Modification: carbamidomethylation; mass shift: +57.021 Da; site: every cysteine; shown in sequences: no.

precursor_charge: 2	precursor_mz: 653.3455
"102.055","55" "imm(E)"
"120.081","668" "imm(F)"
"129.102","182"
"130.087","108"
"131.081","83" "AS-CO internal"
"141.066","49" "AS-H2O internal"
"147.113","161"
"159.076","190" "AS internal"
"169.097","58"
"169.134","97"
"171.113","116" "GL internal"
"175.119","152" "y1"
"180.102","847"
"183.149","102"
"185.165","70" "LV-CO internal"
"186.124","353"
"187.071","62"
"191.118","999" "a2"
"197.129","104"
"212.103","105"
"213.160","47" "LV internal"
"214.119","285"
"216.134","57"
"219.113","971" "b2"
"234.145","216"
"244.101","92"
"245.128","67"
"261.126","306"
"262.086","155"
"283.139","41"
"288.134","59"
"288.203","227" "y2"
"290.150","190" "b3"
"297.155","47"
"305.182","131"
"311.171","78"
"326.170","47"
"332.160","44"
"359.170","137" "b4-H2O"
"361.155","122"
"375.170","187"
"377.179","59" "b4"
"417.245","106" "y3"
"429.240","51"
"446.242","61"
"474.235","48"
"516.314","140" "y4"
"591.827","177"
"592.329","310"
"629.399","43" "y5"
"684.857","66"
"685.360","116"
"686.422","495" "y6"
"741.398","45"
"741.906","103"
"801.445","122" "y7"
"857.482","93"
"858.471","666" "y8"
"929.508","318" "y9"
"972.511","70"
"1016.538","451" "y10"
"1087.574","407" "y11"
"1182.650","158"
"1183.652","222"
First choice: AFASAGDGLVELR (secure, 99%)
Mods: none; Chemical formula: C57H92N16O19; Calculated monoisotopic mass: 1304.6725 Da; Bond coverage: 11 of 12; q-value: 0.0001; Protein match: Mitochondrial prohibitin complex protein 1 (phb-1, Q9BKU4); Position in protein: 230-242; Taxon: Caenorhabditis elegans
Probably mixed in: IM[Oxidation]NVIGEPIDERGPIASK (3+, m/z 652.35): 147.113 = y1 | 234.145 = y2 | 261.126 = b2 | 305.182 = y3 | 375.170 = b3 | 474.235 = b4 | 857.482 = y8 | 972.511 = y9 | 1182.650 = y11

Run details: Species listed for the study: Caenorhabditis elegans and Homo sapiens. Digested with trypsin. Instrument: Q Exactive HF (fragmentation by HCD).